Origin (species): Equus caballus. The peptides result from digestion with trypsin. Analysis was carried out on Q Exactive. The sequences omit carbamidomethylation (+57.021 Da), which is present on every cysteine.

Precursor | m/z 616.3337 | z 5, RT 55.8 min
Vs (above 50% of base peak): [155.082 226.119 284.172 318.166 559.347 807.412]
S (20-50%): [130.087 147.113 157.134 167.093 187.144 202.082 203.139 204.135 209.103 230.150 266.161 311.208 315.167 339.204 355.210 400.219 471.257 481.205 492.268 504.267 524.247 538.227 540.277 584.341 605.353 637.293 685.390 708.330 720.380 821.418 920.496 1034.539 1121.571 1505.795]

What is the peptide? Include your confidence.
KVGDALTLAVGHLDDLPGALSNLSDLHAHK
Confidence in the match: 99%
Not ruled out: nothing close

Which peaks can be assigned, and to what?
130.087 → y1-NH3
147.113 → y1
226.119 → int PGA
266.161 → y2-H2O
284.172 → y2
315.167 → int LSN
339.204 → int LPGA
355.210 → y3
400.219 → b4
471.257 → b5
481.205 → int HLDD
492.268 → y4
540.277 → int PGALSN
584.341 → b6
605.353 → y5
685.390 → b7
720.380 → y6
807.412 → y7
920.496 → y8
1034.539 → y9
1121.571 → y10
1505.795 → b15